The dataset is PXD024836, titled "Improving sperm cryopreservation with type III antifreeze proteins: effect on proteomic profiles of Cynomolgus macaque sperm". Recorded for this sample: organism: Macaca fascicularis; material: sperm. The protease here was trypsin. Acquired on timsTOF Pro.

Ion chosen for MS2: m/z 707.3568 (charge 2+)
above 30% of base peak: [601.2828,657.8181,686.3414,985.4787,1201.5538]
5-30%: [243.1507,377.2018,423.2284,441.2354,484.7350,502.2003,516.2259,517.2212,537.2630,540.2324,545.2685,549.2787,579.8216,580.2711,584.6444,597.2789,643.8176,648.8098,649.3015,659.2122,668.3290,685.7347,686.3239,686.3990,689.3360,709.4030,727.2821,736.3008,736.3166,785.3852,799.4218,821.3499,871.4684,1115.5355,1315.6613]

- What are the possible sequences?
  VLSEDAIHTATEK, probability 99%

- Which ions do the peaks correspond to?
    377.2018 y3
  423.2284 internal AIHT
  484.7350 y9-NH3^2+
  549.2787 y5
  597.2789 b6-H2O
  601.2828 y11^2+
  648.8098 y12-H2O^2+
  649.3015 y12-NH3^2+
  657.8181 y12^2+
  668.3290 y6-H2O
  686.3414 y6
  799.4218 y7
  985.4787 y9
  1201.5538 y11

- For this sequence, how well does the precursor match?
  That is an error of -11.1 ppm, since the calculated m/z is 707.3646.

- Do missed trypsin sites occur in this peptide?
  Missed sites: 0.

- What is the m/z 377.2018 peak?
  You are looking at y3 at m/z 377.2018, which corresponds to the last 3 residues (TEK), charge 1+.